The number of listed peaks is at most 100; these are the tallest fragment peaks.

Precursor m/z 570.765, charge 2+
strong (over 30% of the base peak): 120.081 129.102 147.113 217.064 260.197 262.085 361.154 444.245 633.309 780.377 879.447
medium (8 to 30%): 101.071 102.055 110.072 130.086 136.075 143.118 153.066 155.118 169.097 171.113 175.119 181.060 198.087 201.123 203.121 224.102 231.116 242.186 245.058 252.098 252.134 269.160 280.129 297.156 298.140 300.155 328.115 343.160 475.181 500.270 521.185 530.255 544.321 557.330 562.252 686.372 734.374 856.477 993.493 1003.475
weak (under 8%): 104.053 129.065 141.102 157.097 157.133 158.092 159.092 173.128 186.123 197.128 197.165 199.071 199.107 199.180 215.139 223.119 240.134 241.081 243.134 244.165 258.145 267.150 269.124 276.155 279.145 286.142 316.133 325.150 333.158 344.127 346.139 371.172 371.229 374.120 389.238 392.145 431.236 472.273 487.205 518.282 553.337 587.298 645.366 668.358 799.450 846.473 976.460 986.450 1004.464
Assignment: M[+15.9949]NVFDT[+27.9949]ELK
Confidence: high, 90%
PTMs: oxidation on M1 and formylation on T6; Chemical formula: C49H77N11O18S; Monoisotopic mass: 1139.5169 Da; Intensity explained: 48%; Backbone bonds with an ion: 8 of 8; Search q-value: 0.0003; Species: Mus musculus; Observed mass: 1139.515 Da; Stretches of unproven order: none
Annotated peaks: [(102.055, "imm. E"), (104.053, "imm. M"), (120.081, "imm. F"), (129.102, "y1-H2O"), (130.086, "y1-NH3"), (147.113, "y1"), (198.087, "b2-CH4SO"), (242.186, "y2-H2O"), (245.058, "b2-NH3"), (260.197, "y2"), (262.085, "b2"), (297.156, "b3-CH4SO"), (333.158, "a3"), (344.127, "b3-NH3"), (361.154, "b3"), (371.229, "y3-H2O"), (374.120, "int(DT[+27.9949]E)"), (389.238, "y3"), (392.145, "int(FDT[+27.9949])"), (487.205, "int(DT[+27.9949]EL)"), (500.270, "y4-H2O"), (518.282, "y4"), (521.185, "int(FDT[+27.9949]E)"), (562.252, "precursor-NH3^2"), (633.309, "y5"), (780.377, "y6"), (879.447, "y7"), (976.460, "y8-NH3"), (993.493, "y8")]

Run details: Organism(s): Mus musculus. Sample details: genotype: wild type; material: heart; extract: integral membrane fraction (carbonate-extracted); time: adult. Digested with trypsin.